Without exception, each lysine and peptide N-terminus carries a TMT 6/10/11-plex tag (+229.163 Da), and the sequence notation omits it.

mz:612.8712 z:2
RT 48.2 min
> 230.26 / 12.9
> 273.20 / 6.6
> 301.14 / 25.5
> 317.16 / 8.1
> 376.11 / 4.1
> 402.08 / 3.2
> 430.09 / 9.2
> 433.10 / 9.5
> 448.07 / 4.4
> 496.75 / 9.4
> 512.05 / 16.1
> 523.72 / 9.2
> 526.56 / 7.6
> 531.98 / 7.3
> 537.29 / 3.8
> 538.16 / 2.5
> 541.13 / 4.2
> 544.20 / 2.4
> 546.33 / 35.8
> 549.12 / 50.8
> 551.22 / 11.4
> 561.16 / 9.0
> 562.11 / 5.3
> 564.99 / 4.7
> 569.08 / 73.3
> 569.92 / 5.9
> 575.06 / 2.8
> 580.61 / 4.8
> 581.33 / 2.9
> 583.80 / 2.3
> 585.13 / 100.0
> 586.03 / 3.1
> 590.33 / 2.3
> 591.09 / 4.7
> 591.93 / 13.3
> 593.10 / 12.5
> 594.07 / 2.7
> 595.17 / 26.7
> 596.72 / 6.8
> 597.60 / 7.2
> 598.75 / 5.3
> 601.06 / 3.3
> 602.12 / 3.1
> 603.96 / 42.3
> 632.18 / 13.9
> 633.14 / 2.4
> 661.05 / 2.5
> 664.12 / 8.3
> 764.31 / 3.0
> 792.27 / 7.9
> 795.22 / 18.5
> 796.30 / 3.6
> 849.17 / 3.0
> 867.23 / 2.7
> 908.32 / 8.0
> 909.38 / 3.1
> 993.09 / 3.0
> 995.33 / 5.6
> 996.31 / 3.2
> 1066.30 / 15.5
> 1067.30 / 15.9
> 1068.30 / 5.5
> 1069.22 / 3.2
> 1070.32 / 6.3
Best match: SLYAQGK 98%
PTMs: only the fixed ones; Calculated mass: 1223.7280 Da; Precursor mass error: -0.1 ppm; Matched intensity: 22%; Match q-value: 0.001; Protein: Large ribosomal subunit protein eL42 (RPL36A, P83881); Taxon: Homo sapiens; Observed mass: 1223.728 Da; Stretches of unproven order: none
Marked peaks: 603.96 [prec-H2O++], 795.22 [y(5)], 632.18 [y(4)], 433.10 [y(2)], 430.09 [b(2)], 561.16 [y(3)], 664.12 [b(4)], 317.16 [b(1)], 908.32 [y(6)], 792.27 [b(5)], 376.11 [y(1)], 796.30 [y(5) 13C], 402.08 [a(2)], 909.38 [y(6) 13C], 849.17 [b(6)], 575.06 [b(3)-H2O], 544.20 [y(3)-NH3], 633.14 [y(4) 13C]

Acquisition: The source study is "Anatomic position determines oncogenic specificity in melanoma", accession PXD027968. The biological material was derived from Homo sapiens. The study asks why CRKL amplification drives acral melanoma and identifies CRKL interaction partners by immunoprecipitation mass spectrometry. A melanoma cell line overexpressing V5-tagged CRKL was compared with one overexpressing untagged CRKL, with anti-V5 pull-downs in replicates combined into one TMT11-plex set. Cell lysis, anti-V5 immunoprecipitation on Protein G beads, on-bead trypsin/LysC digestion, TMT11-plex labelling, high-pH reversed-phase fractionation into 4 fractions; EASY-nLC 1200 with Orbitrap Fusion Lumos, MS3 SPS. The sample: strain: WM3918; material: melanoma cells; genotype: CRKL overexpression; extract: anti-V5 immunoprecipitation; multiplexed groups: V5-tagged CRKL bait (6 replicates) and untagged CRKL control (5 replicates). Digested with trypsin. Recorded with CID fragmentation (instrument: Orbitrap Fusion Lumos). Low-resolution MS/MS; allow 0.5 m/z on fragment masses.